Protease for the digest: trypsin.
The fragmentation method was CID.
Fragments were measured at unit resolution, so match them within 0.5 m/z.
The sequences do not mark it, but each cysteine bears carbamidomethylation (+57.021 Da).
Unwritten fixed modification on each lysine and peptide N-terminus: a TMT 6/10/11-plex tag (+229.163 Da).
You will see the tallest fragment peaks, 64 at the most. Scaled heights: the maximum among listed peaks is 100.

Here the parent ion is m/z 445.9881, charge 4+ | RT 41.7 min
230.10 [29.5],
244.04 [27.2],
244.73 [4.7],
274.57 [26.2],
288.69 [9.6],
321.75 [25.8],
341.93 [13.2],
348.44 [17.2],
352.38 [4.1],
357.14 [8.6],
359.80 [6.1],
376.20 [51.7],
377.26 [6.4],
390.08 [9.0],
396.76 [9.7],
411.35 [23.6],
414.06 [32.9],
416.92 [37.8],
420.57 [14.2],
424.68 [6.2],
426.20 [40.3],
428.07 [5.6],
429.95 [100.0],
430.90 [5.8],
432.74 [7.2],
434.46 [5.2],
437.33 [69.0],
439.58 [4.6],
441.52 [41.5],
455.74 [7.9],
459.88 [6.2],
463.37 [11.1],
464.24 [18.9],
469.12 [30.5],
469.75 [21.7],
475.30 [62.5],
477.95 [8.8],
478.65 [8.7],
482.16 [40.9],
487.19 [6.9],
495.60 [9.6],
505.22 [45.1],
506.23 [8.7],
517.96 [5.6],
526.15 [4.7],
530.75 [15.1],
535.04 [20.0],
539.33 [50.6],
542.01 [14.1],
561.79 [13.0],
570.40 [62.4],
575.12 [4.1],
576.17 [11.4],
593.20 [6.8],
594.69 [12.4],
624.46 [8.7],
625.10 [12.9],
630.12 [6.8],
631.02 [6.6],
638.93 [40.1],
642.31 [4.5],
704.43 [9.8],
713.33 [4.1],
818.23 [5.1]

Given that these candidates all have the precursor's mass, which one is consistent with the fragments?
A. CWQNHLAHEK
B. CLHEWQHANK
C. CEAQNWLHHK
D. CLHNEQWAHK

A, which is CWQNHLAHEK.

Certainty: 0.99
Explained peaks:
| m/z | ion |
|---|---|
| 376.20 | y1 |
| 505.22 | y2 |
| 642.31 | y3 |
| 713.33 | y4 |
| 414.06 | y5^2 |
| 482.16 | y6^2 |
| 539.33 | y7^2 |
| 390.08 | b1 |
| 576.17 | b2 |
| 704.43 | b3 |
| 818.23 | b4 |
| 478.65 | b5^2 |
| 535.04 | b6^2 |
| 570.40 | b7^2 |
| 638.93 | b8^2 |
| 624.46 | y3-H2O |
| 441.52 | precursor-H2O^4 |
| 377.26 | y1 isotope |
| 506.23 | y2 isotope |